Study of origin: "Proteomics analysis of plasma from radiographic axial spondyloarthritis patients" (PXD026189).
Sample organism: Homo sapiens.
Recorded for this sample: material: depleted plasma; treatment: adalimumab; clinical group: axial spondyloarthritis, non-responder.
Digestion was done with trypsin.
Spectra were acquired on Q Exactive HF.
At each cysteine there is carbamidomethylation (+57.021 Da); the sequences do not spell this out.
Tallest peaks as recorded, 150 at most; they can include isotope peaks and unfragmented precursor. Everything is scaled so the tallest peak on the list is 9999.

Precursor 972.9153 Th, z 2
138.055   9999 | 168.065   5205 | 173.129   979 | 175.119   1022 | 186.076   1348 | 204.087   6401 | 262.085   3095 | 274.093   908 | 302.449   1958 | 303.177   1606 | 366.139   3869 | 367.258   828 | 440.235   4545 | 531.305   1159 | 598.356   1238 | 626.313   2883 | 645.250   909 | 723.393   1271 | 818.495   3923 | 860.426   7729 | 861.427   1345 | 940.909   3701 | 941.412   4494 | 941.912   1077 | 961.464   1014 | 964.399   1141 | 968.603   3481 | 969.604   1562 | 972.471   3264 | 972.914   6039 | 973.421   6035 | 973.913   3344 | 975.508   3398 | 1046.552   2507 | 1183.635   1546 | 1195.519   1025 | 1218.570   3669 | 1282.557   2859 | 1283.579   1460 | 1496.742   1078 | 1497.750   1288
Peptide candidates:
* TCQSWSSM(ox)TPHWHQR [99%]
Molecular formula: C82H117N27O25S2
Precursor error: +0.3 ppm
Matched intensity: 46%
Backbone bonds with an ion: 8 of 14
Precursor neutral mass: 1943.816 Da
Order not fixed by the main ion series: T1-C2, Q3-W5, S6-M8, P10-H11
Assignments:
- 860.426: y6
- 972.914: parent^2
- 973.421: parent^2 M+1
- 440.235: y3
- 941.412: parent-64^2 M+1
- 940.909: parent-64^2
- 1218.570: y10-64
- 262.085: b2
- 626.313: y4
- 1282.557: y10
- 303.177: y2
- 861.427: y6 M+1
- 964.399: parent-17^2
- 941.912: parent-64^2 M+2
- 175.119: y1
- 961.464: y7
- 645.250: b5-18